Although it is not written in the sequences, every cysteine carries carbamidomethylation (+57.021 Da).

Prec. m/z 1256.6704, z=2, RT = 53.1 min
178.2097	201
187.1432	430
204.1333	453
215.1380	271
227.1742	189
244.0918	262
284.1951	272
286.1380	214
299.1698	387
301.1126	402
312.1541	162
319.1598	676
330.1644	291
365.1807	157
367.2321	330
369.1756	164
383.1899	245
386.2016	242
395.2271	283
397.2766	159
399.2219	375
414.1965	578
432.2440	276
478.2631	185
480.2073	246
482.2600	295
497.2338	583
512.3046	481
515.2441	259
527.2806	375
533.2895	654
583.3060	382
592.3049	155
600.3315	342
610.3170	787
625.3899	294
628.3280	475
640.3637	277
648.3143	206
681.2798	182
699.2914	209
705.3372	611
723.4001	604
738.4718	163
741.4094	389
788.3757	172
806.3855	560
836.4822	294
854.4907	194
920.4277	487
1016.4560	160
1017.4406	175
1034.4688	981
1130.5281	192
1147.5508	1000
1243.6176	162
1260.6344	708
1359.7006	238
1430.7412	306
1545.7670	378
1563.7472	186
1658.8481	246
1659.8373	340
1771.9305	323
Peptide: TLDQGLILLDAVILNNTGDTIDGK
Match confidence: 99%
Modifications: none
Elemental formula: C109H186N28O39
Calculated mass: 2511.3432 Da
Species: Flavobacterium johnsoniae
Neutral mass: 2511.326 Da
Residues the ladder does not order: T1-L2, Q4-G5, G23-K24
Annotation: {"y2+": 204.13, "y3+": 319.16, "y4+": 432.24, "y5+": 533.29, "y6+": 648.31, "y7+": 705.34, "y8+": 806.39, "y9+": 920.43, "y10+": 1034.47, "y11+": 1147.55, "y12+": 1260.63, "y13+": 1359.70, "y14+": 1430.74, "y15+": 1545.77, "y16+": 1658.85, "y17+": 1771.93, "b2+": 215.14, "b3+": 330.16, "b5+": 515.24, "b6+": 628.33, "b7+": 741.41, "b8+": 854.49, "y8-H2O+": 788.38, "y10-H2O+": 1016.46, "y10-NH3+": 1017.44, "y11-NH3+": 1130.53, "y12-NH3+": 1243.62, "b3-H2O+": 312.15, "b5-H2O+": 497.23, "b6-H2O+": 610.32, "b7-H2O+": 723.40, "b8-H2O+": 836.48, "a2+": 187.14, "a6+": 600.33, "int. LI": 227.17, "int. DQ": 244.09, "int. GLI": 284.20, "int. DAV": 286.14, "int. QGL": 299.17, "int. DQG": 301.11, "int. GLIL": 397.28, "int. LDAV": 399.22, "int. LDQG": 414.20, "y16+ 13C": 1659.84}

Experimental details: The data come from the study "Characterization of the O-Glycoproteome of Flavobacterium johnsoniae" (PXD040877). Species sampled: Flavobacterium johnsoniae UW101. For digestion, trypsin was used. Instrument used: Orbitrap Fusion Lumos.